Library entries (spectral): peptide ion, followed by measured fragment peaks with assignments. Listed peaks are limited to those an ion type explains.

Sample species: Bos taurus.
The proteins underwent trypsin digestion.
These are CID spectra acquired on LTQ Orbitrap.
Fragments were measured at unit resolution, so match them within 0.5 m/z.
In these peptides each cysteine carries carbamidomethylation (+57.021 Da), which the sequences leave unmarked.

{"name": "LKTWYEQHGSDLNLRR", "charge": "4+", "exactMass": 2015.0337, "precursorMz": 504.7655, "mz_array": [242.26, 336.38, 466.05, 534.50, 558.83, 589.76, 592.75, 598.54, 663.12, 673.67, 744.48, 837.66], "intensity_array": [65, 597, 271, 247, 402, 121, 999, 101, 315, 117, 817, 79], "label": ["b2+", "y5++", "y8++", "y9++", "y13+++", "y10-NH3++ or y10-H2O++", "y14+++", "y10++", "y11++", "b11++", "y12++", "y13++"]}
Confidence in the match: 99%

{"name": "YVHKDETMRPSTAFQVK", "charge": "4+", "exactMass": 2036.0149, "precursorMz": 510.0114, "mz_array": [235.16, 546.76, 580.75, 586.59, 592.65, 633.45, 697.90, 755.61, 758.98, 819.53], "intensity_array": [81, 38, 24, 109, 999, 52, 40, 111, 36, 44], "label": ["a2+", "y14+++", "b9++", "y15-H2O+++", "y15+++ or y5+", "y11++", "y12++", "y13++", "b13++", "y14++"]}
Confidence in the match: 99%

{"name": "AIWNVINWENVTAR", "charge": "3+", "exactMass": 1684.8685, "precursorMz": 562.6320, "mz_array": [347.35, 429.49, 438.48, 446.32, 485.52, 486.52, 495.30, 584.39, 689.44, 697.56, 742.84, 751.66, 875.63], "intensity_array": [378, 401, 120, 107, 128, 130, 999, 265, 227, 705, 272, 458, 84], "label": ["y3+", "y7-H2O++ or y4-NH3+", "y7++", "y4+", "b4+", "y8-H2O++", "y8++", "b5+", "y6+", "b6+", "y12-H2O++ or y12-NH3++", "y12++", "y7+"]}
Confidence in the match: 99%

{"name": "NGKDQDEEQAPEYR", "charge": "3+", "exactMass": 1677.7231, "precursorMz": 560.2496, "mz_array": [282.61, 300.22, 338.11, 394.10, 458.95, 467.12, 522.66, 564.28, 635.53, 763.51, 787.41], "intensity_array": [314, 129, 375, 99, 233, 181, 811, 163, 999, 266, 144], "label": ["y4++", "b3+", "y2+", "b7++", "b8++", "y3+", "b9++ or y13+++", "y4+", "y5+", "y6+", "b7+"]}
Confidence in the match: 99%

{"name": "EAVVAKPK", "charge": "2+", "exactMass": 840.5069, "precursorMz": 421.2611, "mz_array": [173.12, 183.06, 200.97, 226.16, 244.14, 282.08, 300.15, 321.13, 542.35, 543.33, 641.39, 642.50], "intensity_array": [109, 44, 191, 27, 116, 230, 51, 89, 619, 33, 999, 50], "label": ["a2+", "b2-H2O+", "b2+", "y2-H2O+", "y2+", "b3-H2O+", "b3+", "y6++", "y5+", "y5+ isotope", "y6+", "y6+ isotope"]}
Confidence in the match: 95%